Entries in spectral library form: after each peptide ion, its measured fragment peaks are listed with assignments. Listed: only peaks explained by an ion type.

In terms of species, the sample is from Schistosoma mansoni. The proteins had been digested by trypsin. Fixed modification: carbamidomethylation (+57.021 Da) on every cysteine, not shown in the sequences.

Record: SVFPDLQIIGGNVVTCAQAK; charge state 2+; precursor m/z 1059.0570
159.111 11 a2
185.093 1 int. PD-CO
187.108 6 b2
213.087 26 int. PD
218.150 2 y2
242.149 9 int. LQ
326.171 22 int. PDL
328.162 2 int. GGNV
329.182 3 y3-NH3
334.176 3 b3
346.208 3 y3
357.176 2 int. DLQ
360.155 10 int. FPD
417.245 3 y4
454.229 39 int. PDLQ
461.180 2 int. TCAQ
473.242 3 int. FPDL
567.312 21 int. PDLQI
577.275 9 y5
678.324 28 y6
680.397 4 int. PDLQII
777.389 19 y7
876.462 4 y8
990.503 7 y9
1047.526 15 y10
1104.544 100 y11
1217.628 71 y12
1330.714 28 y13
1441.751 4 y14-NH3
1458.764 13 y14
1783.922 6 y17
Conf.: secure, 99%

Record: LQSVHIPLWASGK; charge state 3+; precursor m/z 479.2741
110.072 49 immonium H
129.102 32 y1-H2O
130.086 8 y1-NH3
147.113 10 y1
159.092 16 immonium W
183.149 19 int. IP-CO
186.124 7 y2-H2O
204.134 12 y2
211.144 15 int. IP
223.155 14 int. HI-CO
225.124 6 b2-NH3
237.135 4 int. VH
242.150 12 b2
251.151 11 int. HI
291.166 25 y3
306.156 11 int. SVH-H2O
311.172 5 b3-H2O
324.167 34 int. SVH
329.183 2 b3
344.193 2 y4-H2O
345.158 2 int. WAS
362.204 22 y4
397.223 10 int. PLW
410.241 2 b4-H2O
437.252 5 int. SVHI
452.226 4 int. QSVH
468.260 13 int. PLWA
530.273 4 y5-H2O
537.316 12 a5
547.301 5 b5-H2O
548.282 50 y5
555.292 3 int. PLWAS
565.309 24 b5
612.316 2 int. PLWASG
661.369 9 y6
678.390 4 b6
740.409 4 y7-H2O
758.420 100 y7
871.504 13 y8
1008.567 3 y9
Conf.: secure, 99%